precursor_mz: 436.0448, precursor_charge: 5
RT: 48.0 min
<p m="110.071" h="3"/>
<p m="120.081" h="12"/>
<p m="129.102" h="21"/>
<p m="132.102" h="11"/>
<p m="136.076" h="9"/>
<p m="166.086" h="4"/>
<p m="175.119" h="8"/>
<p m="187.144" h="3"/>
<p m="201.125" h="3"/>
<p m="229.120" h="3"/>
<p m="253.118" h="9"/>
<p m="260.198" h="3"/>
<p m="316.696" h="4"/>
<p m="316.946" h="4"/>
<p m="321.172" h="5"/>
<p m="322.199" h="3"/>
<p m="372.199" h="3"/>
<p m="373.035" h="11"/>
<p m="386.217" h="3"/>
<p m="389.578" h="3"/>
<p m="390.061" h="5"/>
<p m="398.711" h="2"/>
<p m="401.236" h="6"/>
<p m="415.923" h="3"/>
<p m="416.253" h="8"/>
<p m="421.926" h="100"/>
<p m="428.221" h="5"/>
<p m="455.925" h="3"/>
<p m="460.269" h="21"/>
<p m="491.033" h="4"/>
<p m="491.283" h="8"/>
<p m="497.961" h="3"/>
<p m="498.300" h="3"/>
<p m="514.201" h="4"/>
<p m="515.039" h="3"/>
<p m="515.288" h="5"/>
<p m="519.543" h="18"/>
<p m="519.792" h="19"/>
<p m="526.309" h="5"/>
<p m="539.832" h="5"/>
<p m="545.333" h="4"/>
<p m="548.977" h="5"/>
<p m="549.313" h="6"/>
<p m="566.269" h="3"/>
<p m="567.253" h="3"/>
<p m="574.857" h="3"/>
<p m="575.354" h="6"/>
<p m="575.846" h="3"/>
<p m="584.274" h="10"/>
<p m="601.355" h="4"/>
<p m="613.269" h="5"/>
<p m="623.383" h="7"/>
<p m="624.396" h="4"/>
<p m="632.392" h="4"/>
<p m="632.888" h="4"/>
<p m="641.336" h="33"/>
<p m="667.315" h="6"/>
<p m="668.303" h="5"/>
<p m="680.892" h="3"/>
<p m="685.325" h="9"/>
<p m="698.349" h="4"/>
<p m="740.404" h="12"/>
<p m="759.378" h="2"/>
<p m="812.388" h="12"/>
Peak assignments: 421.926 [y11³⁺], 460.269 [y12³⁺], 584.274 [b5], 685.325 [b6], 175.119 [y1], 623.383 [y11-H2O²⁺], 667.315 [b6-H2O], 668.303 [b6-NH3], 539.832 [y9-NH3²⁺], 632.888 [y11²⁺ 13C], 632.392 [y11²⁺], 389.578 [y10³⁺], 498.300 [y13³⁺ 13C], 574.857 [y10-H2O²⁺], 497.961 [y13³⁺], 567.253 [b5-NH3], 372.199 [b3], 566.269 [b5-H2O], 680.892 [y12-H2O²⁺]
Hits:
- TNRPDTLDPALLRPGRLDR [90%]
Mods: none
Molecular formula: C92H158N32O29
Theoretical neutral mass: 2175.1872 Da
Explained intensity: 40%
Backbone bonds with an ion: 7 of 18
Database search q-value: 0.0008
Protein: 26S proteasome regulatory subunit 10B (PSMC6, P62333)

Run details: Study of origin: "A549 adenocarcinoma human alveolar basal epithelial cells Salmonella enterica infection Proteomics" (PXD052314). Species listed for the study: Escherichia coli and Homo sapiens. Sample details: strain: A549; material: cells. No protease was used to prepare these peptides. Fragmentation was carried out by HCD, with Orbitrap Exploris 480 as the instrument.